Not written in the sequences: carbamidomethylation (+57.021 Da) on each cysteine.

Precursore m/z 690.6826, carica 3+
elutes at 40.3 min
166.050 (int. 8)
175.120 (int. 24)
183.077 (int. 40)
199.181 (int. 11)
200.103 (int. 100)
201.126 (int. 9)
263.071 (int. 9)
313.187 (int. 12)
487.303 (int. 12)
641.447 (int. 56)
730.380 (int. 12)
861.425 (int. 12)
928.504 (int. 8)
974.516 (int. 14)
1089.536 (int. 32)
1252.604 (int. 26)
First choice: AQIIM[Oxidation]DYYQGDDPLKRK
Reliability: probable
Modified residues: oxidation on M5
Calculated monoisotopic mass: 2069.0252 Da
Mass error: +0.4 ppm
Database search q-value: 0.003
Neutral mass: 2069.026 Da
Residues whose order the peaks leave open: A1-Q2, I4-Q9, G10-D12, P13-K17
Peak annotations: 183.077 [b2-NH3] | 200.103 [b2] | 263.071 [M[Oxidation]D internal] | 313.187 [b3] | 641.447 [y5] | 928.504 [y8]
Likely co-fragmented peptide: KYDLMQDVNVR (2+, m/z 690.85): 175.120 [y1] | 730.380 [y6] | 861.425 [y7] | 1089.536 [y9] | 1252.604 [y10]

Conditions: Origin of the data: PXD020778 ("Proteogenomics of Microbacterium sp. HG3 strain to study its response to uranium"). Organism: Microbacterium sp. The sample: strain: HG3. Digested with trypsin. The measurements were made on Q Exactive HF.